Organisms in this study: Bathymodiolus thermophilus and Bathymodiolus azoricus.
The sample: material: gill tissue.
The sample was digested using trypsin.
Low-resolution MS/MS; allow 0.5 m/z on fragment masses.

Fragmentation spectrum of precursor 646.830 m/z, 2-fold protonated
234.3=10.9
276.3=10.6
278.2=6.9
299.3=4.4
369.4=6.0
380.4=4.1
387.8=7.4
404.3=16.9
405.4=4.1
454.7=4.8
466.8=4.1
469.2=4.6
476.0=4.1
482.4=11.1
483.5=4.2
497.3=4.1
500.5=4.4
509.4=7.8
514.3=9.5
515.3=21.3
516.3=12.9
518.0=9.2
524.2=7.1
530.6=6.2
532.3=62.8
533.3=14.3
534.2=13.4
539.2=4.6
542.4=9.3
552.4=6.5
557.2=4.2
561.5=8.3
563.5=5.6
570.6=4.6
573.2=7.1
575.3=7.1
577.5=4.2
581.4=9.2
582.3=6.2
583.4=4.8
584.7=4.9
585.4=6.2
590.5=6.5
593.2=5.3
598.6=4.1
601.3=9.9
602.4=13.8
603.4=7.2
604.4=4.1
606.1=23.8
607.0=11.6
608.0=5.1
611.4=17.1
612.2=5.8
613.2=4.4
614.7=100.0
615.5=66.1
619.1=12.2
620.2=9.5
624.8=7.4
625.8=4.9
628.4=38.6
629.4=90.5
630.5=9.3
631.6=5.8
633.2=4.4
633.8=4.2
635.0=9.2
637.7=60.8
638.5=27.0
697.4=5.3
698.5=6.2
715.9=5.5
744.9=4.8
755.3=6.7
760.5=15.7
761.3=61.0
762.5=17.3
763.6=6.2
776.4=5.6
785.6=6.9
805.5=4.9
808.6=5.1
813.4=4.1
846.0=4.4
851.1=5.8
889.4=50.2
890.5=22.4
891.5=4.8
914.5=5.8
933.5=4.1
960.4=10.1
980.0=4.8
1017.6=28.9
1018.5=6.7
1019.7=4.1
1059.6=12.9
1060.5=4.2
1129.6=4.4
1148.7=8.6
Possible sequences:
  M[+15.9949]QKEIDQAVSK: 0.98
Calculated mass: 1291.6442 Da | Intensity explained: 43% | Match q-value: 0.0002 | Precursor neutral mass: 1291.645 Da
Interpreted peaks:
* 234.3 = y2
* 532.3 = y5
* 760.5 = y7
* 1017.6 = y9
* 276.3 = b2
* 533.3 = b4
* 761.3 = b6
* 960.4 = b8
* 1059.6 = b9
* 514.3 = y5-H2O
* 628.4 = b5-H2O
* 1129.6 = b10-NH3
* 404.3 = y4 or b3
* 515.3 = b4-H2O or y5-NH3
* 629.4 = b5-NH3 or y6-H2O
* 889.4 = y8 or b7
* 637.7 = prec-H2O^2
* 762.5 = b6 M+1
* 1018.5 = y9 M+1
* 1060.5 = b9 M+1